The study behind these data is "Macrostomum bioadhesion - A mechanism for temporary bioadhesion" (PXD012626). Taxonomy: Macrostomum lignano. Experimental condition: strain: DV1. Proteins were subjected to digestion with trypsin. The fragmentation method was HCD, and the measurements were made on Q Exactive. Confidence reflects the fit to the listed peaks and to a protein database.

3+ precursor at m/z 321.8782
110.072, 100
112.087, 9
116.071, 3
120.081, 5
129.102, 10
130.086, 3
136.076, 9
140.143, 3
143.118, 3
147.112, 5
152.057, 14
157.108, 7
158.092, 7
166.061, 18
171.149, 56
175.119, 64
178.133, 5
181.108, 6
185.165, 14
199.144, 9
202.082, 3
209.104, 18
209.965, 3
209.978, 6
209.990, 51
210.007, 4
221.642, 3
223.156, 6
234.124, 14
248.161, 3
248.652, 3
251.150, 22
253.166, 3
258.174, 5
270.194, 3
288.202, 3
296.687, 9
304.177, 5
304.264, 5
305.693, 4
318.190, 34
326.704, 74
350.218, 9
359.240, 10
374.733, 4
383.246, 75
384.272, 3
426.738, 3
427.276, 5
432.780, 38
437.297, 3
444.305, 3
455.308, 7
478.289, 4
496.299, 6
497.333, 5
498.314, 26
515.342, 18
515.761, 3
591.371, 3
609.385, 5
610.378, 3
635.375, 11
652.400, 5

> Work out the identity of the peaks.
110.072 -> imm. H, 112.087 -> imm. R-17, 157.108 -> y(1)-18, 158.092 -> y(1)-17, 171.149 -> a(2), 175.119 -> y(1), 181.108 -> internal HA-28, 199.144 -> b(2), 209.104 -> internal HA, 223.156 -> internal IH-28, 251.150 -> internal IH, 258.174 -> y(4)(2+), 270.194 -> internal LR, 318.190 -> y(5)-17(2+), 326.704 -> y(5)(2+), 350.218 -> internal VIH, 374.733 -> y(6)-17(2+), 383.246 -> y(6)(2+), 427.276 -> y(3)-17, 432.780 -> y(7)(2+), 444.305 -> y(3), 478.289 -> internal HALR, 497.333 -> y(4)-18, 498.314 -> y(4)-17, 515.342 -> y(4), 635.375 -> y(5)-17, 652.400 -> y(5)

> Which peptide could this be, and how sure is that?
VVIHALRR (0.99)

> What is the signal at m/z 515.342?
m/z 515.342 represents y(4), namely the last 4 residues (ALRR), charge 1+.

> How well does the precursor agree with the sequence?
The calculated m/z is 321.8785, so the error is -1.0 ppm.

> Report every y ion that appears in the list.
y1, y3, y4, y5, y6 and y7.